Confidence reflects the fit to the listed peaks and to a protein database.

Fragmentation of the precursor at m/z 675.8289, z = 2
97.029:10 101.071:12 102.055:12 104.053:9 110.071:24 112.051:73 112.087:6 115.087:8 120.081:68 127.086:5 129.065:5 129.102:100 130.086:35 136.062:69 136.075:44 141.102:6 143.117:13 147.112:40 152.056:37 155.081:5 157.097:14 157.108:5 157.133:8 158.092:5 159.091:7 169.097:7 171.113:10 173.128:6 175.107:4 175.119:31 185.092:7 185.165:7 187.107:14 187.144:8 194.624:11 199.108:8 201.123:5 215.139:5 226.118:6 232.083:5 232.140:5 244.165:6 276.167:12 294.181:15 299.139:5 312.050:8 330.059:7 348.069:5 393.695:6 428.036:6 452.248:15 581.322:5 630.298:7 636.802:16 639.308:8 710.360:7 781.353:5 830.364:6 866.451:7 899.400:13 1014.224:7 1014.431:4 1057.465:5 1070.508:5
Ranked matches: {"YYFRPGDTGFK": "probable"}
Modified residues: none
Monoisotopic mass: 1349.6404 Da
Precursor error: +2.1 ppm
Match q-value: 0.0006
Order taken from the database: Y1-R4, P5-D7, T8-G9
Fragment assignments:
112.087 imm(R-NH3)
120.081 imm(F)
129.102 y1-H2O
130.086 y1-NH3
136.075 imm(Y)
147.112 y1
276.167 y2-H2O
294.181 y2
299.139 a2
452.248 y4
630.298 b4
899.400 b7
1057.465 b9

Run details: Sample species: Caulobacter vibrioides NA1000. Enzyme used for proteolysis: trypsin. Fragmentation by HCD; spectra measured on Q Exactive.